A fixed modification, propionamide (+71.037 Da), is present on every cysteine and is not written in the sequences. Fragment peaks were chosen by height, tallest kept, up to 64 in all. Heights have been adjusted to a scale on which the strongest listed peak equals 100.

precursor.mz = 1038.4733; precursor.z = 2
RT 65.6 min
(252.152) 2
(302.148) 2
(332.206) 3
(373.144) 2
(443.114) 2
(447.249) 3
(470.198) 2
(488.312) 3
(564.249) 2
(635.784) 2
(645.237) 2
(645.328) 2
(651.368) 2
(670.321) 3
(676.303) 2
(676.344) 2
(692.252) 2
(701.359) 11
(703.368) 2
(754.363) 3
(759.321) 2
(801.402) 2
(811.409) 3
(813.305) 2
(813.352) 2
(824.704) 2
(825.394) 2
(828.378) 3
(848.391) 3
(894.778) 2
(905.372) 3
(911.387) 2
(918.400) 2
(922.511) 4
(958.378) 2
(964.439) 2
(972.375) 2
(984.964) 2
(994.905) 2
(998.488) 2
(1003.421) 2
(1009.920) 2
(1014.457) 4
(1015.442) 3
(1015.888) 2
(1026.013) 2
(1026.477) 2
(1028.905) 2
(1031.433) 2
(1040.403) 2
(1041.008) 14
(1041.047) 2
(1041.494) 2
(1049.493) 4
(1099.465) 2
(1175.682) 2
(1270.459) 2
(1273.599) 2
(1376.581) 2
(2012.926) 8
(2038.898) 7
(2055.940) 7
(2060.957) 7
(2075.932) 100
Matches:
#1 SPWADLTNEVDM[Oxidation]PGAGSAGGK, probability 0.60
#2 none of these, probability 0.40
Explained peaks:
b6	670.321
y9	701.359
y10	848.391
y12-CH4SO	998.488
b9	1014.457
parent	2075.932

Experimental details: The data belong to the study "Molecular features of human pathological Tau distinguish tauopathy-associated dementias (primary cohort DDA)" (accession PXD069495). The sample was prepared from Homo sapiens. Conditions of this sample: material: cerebral cortex; clinical group: chronic traumatic encephalopathy; extract: sarkosyl-insoluble fraction. Proteins were digested with trypsin. These spectra were measured on timsTOF Pro.